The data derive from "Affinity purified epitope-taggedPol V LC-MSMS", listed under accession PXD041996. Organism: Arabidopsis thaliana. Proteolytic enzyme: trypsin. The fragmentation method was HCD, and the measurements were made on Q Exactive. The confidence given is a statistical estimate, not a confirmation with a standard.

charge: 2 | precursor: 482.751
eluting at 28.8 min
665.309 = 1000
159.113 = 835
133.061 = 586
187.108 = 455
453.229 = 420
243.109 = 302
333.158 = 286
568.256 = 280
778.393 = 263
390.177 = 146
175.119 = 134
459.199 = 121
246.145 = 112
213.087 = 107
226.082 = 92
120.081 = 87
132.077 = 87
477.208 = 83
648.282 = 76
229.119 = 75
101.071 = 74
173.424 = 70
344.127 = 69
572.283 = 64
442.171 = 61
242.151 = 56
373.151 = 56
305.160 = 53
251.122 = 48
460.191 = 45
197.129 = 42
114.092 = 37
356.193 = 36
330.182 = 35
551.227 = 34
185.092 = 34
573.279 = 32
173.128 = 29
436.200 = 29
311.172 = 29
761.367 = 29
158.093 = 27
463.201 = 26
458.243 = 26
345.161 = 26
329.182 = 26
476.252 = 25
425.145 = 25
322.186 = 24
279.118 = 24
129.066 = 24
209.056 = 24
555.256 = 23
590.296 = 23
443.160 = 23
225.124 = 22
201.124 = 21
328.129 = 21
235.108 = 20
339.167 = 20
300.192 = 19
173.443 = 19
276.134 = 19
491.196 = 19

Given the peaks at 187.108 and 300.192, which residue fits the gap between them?
The residue matching the gap of 113.084 is leucine or isoleucine (L/I), residue mass 113.084.

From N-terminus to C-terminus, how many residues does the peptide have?
It contains 8 residues.

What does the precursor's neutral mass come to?
The neutral mass is 963.487 Da, from (m/z − 1.00728) × 2.

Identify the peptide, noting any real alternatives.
{"SVLPDMFR": "very high, 99%"}

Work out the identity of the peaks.
665.309,y5
159.113,a2
187.108,b2
453.229,y3
333.158,y5++
568.256,y4
778.393,y6
175.119,y1
213.087,internal PD
120.081,imm(F)
648.282,y5-NH3
344.127,internal PDM
305.160,y2-NH3
251.122,internal MF-CO
551.227,y4-NH3
185.092,internal PD-CO
436.200,y3-NH3
761.367,y6-NH3
158.093,y1-NH3
322.186,y2
279.118,internal MF
300.192,b3
491.196,internal PDMF

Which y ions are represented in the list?
y1, y2, y3, y4, y5 and y6.

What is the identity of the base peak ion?
The ion y5 gives the peak at m/z 665.309; it corresponds to the last 5 residues (PDMFR), charge 1+.